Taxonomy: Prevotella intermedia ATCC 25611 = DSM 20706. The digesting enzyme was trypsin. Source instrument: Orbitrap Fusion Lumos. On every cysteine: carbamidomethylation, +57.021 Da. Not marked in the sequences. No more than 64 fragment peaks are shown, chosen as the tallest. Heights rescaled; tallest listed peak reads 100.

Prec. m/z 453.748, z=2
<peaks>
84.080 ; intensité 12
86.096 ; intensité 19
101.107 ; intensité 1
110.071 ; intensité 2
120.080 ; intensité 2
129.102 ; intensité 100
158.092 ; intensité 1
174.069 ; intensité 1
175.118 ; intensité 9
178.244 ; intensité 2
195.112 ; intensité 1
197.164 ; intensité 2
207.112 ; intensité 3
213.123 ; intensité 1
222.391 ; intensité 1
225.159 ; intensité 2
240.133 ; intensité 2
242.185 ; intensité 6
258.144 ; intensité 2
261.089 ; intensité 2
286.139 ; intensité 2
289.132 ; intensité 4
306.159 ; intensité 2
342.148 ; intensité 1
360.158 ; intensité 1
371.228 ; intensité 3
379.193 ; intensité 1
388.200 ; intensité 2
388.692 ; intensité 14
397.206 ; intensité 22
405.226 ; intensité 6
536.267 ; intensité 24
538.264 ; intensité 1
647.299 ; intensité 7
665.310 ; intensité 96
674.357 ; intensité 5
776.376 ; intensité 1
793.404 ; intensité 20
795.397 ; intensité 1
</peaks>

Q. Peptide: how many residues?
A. Peptide length = 7 residues.

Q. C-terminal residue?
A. That is arginine (R).

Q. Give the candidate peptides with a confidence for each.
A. {"IKEMVMR": "99%"}

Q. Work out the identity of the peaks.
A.
84.080 → K-NH3 immonium
86.096 → L/I immonium
101.107 → K immonium
158.092 → y1-NH3
175.118 → y1
225.159 → b2-NH3
240.133 → KE-H2O internal
242.185 → b2
258.144 → KE internal
261.089 → EM internal
289.132 → y2-NH3
306.159 → y2
342.148 → EMV-H2O internal
360.158 → EMV internal
371.228 → b3
388.200 → y3-NH3
388.692 → y6-NH3^2
397.206 → y6^2
405.226 → y3
536.267 → y4
647.299 → y5-H2O
665.310 → y5
776.376 → y6-NH3
793.404 → y6

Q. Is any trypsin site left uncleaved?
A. 1 missed: after K2.